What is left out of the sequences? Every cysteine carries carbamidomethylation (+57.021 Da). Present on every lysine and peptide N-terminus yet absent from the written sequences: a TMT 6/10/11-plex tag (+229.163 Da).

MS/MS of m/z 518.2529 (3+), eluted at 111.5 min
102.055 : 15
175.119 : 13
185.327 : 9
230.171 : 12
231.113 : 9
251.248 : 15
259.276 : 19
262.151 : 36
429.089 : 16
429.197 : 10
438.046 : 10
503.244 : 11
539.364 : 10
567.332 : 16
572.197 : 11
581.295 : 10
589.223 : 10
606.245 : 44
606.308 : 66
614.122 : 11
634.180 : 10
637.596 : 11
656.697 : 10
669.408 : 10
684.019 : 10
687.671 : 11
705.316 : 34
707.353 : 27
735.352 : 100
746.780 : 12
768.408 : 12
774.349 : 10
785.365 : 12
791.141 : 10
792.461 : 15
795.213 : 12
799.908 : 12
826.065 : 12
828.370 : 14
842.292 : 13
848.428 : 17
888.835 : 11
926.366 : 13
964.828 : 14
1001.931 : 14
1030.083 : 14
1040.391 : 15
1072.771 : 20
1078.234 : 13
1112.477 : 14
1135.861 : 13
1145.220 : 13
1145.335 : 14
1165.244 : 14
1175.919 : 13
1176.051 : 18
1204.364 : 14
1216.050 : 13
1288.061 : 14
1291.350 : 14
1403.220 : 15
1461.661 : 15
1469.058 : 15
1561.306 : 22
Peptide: NFDEIVNDDSR
Chance of being right: 0.99
Also possible: none in contention
PTMs: only the fixed ones; Monoisotopic mass: 1551.7368 Da; Mass error: +0.0 ppm; Cleavages seen: 6 of 10; Protein's organism: Mytilus galloprovincialis; Stretches of unproven order: N1-D3, N7-D9
Annotated peaks: 175.119 = y(1), 262.151 = y(2), 606.245 = y(5), 705.316 = y(6), 606.308 = b(3), 735.352 = b(4), 848.428 = b(5), 589.223 = y(5)-NH3, 707.353 = a(4), 102.055 = Imm-E, 230.171 = intact tag

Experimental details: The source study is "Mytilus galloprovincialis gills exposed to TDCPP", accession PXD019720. Sample species: Mytilus galloprovincialis. Recorded for this sample: run type: fraction series; material: gills; mixed conditions: control, solvent control (acetone) and TDCPP 10 µg/L at 7 and 28 days; extract: high pH reversed-phase peptide fraction; fraction: fraction 1. The protease used was trypsin. Source instrument: LTQ Orbitrap Elite.